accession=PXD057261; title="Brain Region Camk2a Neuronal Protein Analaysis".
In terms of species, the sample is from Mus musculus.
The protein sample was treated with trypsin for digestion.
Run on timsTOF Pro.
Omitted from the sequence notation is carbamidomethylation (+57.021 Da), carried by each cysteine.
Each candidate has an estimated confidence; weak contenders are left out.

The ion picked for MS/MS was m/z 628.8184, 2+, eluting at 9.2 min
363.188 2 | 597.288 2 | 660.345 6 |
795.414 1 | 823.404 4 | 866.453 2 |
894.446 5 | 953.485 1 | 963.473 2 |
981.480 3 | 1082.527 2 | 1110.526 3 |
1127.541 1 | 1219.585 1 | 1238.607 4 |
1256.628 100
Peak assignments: 363.188 -> y3, 597.288 -> y5, 660.345 -> b5, 795.414 -> a6, 823.404 -> b6, 866.453 -> a7, 894.446 -> b7, 953.485 -> a8, 963.473 -> b8-H2O, 981.480 -> b8, 1082.527 -> a9, 1110.526 -> b9, 1256.628 -> parent
Rank 1: RQFVEYASEK
Posterior probability: 99%
Runners-up: none
Mods: none
Chemical formula: C56H85N15O18
Calculated mass: 1255.6197 Da
Explained intensity: 95%
Backbone bonds with an ion: 5 of 9
Protein: Mitofusin-2 (Mfn2, Q80U63)
Protein's organism: Mus musculus
Precursor neutral mass: 1255.622 Da
Order not shown by the fragments: R1-E5